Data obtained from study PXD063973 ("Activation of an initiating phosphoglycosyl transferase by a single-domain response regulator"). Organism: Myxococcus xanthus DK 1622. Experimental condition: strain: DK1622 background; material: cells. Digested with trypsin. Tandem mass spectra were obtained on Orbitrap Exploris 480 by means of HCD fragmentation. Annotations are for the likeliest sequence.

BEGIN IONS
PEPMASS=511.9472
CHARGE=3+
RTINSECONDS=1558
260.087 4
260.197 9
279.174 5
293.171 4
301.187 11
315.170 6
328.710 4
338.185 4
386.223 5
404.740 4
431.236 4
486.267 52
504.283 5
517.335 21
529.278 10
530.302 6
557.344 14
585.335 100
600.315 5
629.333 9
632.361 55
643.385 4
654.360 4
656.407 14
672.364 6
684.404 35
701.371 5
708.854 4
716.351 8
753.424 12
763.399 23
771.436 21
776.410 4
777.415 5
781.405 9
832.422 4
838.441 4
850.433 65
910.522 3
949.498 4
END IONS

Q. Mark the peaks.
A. 260.197 (y2); 517.335 (y5); 632.361 (y6); 763.399 (y7); 850.433 (y8); 949.498 (y9); 486.267 (b4); 585.335 (b5); 293.171 (b5²⁺); 684.404 (b6); 771.436 (b7); 386.223 (b7²⁺); 832.422 (y8-H2O); 753.424 (b7-H2O); 557.344 (a5); 656.407 (a6); 260.087 (int. DGS)

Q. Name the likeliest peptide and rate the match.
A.
1) SRLEVVSMDGSLLK: 0.99

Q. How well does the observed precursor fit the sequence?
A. The calculated value is m/z 511.9484, and the resulting error is -2.3 ppm.

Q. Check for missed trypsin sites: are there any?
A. missed=1; after R2.

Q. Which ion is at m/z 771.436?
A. The peak at m/z 771.436 belongs to b7, i.e. the first 7 residues (SRLEVVS), charge 1+.

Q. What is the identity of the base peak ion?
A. It is b5 at m/z 585.335: the first 5 residues (SRLEV), charge 1+.